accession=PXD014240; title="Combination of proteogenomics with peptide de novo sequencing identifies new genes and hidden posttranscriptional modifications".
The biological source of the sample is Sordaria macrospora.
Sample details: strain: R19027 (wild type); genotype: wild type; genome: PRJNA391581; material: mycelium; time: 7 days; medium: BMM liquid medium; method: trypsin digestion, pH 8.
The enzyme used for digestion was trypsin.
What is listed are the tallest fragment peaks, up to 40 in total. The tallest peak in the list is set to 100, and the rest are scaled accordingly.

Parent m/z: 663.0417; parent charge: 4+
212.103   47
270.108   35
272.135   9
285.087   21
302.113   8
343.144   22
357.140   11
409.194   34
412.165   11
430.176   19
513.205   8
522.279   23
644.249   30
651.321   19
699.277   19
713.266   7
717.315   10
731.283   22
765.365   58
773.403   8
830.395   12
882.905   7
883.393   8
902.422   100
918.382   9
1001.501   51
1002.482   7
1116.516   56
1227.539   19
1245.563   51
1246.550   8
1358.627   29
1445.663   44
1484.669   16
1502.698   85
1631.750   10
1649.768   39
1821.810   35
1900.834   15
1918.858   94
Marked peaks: {"902.42": "y(7)", "1918.86": "y(17)", "1502.70": "y(13)", "765.37": "y(6)", "1116.52": "y(9)", "1245.56": "y(10)", "1001.50": "y(8)", "212.10": "int(PN)", "1445.66": "y(12)", "1649.77": "y(14)", "270.11": "int(PGD)", "1821.81": "y(16)", "409.19": "y(3)", "644.25": "b(5)", "1358.63": "y(11)", "522.28": "y(4)", "731.28": "b(6)", "343.14": "int(PNM)", "1227.54": "y(10)-H2O", "430.18": "int(PNMS)", "651.32": "y(5)", "1484.67": "y(13)-H2O", "1900.83": "y(17)-H2O", "357.14": "int(SPGD)", "1631.75": "y(14)-H2O", "272.14": "y(2)", "302.11": "b(2)", "513.21": "b(4)", "713.27": "b(6)-H2O", "882.91": "y(15)(2+)"}
Rank 1: WDPNMSPGDFGSLEDVHNEIHD(-18.01)R
How sure: 85%
Runners-up: none
PTMs: dehydration on D22 | Share of listed intensity explained: 90% | Bond coverage: 19 of 22 | Protein match: tyrosinase (SMACR_01459, A0A8S8ZTB1) | Residues: 335-357 | Species: Sordaria macrospora | Measured neutral mass: 2648.138 Da | Residues whose order the peaks leave open: W1-D2, P3-N4, D22-R23